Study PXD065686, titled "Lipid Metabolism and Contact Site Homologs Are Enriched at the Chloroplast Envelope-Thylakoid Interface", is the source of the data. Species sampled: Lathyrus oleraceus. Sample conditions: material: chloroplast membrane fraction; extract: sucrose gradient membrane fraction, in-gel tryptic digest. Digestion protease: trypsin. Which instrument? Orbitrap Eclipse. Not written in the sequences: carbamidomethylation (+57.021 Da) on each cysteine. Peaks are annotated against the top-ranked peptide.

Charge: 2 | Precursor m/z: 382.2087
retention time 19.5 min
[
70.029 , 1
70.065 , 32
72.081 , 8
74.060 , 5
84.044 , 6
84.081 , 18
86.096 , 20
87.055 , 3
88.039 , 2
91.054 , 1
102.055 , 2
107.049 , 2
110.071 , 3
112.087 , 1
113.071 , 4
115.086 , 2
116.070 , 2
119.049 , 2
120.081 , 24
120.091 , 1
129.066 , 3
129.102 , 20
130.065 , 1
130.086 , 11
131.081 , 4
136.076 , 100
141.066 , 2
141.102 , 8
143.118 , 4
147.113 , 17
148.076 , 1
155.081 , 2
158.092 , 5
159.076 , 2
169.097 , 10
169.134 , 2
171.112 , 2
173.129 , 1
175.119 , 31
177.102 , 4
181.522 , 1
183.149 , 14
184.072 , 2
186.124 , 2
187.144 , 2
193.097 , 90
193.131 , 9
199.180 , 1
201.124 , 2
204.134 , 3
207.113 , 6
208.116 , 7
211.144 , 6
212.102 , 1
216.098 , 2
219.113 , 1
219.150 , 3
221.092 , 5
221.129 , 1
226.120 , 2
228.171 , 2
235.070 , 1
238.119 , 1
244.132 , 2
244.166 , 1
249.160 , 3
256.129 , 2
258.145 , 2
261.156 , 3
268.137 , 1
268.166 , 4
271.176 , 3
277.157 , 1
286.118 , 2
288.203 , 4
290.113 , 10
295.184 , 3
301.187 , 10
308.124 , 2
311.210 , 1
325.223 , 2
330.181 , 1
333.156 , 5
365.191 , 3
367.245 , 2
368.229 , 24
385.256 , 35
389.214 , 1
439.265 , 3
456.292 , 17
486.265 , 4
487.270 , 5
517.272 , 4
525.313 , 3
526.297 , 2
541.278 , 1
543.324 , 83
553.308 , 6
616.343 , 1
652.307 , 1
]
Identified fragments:
175.119 → y1 +R
288.203 → y2 +I
385.256 → y3 +P
456.292 → y4 +A
543.324 → y5 +S
221.092 → b2 +GY
308.124 → b3 +S
158.092 → y1-NH3
271.176 → y2-NH3
367.245 → y3-H2O
368.229 → y3-NH3
439.265 → y4-NH3
525.313 → y5-H2O
526.297 → y5-NH3
290.113 → b3-H2O
193.097 → a2
131.081 → int(SA-CO)
141.066 → int(SA-H2O)
141.102 → int(AP-CO)
159.076 → int(SA)
169.097 → int(AP)
183.149 → int(PI-CO)
211.144 → int(PI)
238.119 → int(SAP-H2O)
256.129 → int(SAP)
70.065 → immonium P
86.096 → immonium L/I
112.087 → immonium R-NH3
136.076 → immonium Y
Proposed sequence: GYSAPIR (0.99)
Formula: C34H54N10O10 | Calculated mass: 762.4024 Da | Precursor error: +0.5 ppm | Bond coverage: 5 of 6 | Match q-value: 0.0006 | Species: Pisum sativum | Precursor neutral mass: 762.403 Da